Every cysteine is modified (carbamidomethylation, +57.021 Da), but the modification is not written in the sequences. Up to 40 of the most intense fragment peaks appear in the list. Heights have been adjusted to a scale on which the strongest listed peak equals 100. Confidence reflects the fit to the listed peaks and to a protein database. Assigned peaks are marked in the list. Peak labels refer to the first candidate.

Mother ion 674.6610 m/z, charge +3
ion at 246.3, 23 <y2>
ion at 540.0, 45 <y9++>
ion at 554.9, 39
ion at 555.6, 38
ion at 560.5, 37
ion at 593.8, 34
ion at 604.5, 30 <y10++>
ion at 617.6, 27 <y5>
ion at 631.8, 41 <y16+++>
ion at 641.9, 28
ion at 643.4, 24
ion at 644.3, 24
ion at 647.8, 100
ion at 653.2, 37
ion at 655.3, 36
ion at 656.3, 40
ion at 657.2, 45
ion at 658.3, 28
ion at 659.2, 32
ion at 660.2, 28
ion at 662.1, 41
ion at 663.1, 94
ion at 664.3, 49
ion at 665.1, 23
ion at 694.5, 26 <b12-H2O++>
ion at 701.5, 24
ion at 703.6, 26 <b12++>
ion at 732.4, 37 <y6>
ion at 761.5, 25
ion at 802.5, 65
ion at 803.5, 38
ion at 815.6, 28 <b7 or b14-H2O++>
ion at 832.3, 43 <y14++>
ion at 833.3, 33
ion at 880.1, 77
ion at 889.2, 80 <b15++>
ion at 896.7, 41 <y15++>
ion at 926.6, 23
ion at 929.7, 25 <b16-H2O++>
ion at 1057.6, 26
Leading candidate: ETEGLRQ[+0.9840]EMSKDLEEVK
Match confidence: 80%
Could also be: ETEGLR[+0.9840]QEMSKDLEEVK, probability 10%
The doubt is over which residue is modified.

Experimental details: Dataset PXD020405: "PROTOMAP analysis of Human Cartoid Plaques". Sample organism: Homo sapiens. The sample: material: carotid atherosclerotic plaque tissue; clinical group: carotid atherosclerosis; method: SDS-PAGE in-gel tryptic digest, label-free LC-MS/MS; fraction: gel band 1. Digestion was done with trypsin. Fragmentation = CID. Low-resolution MS/MS; allow 0.5 m/z on fragment masses.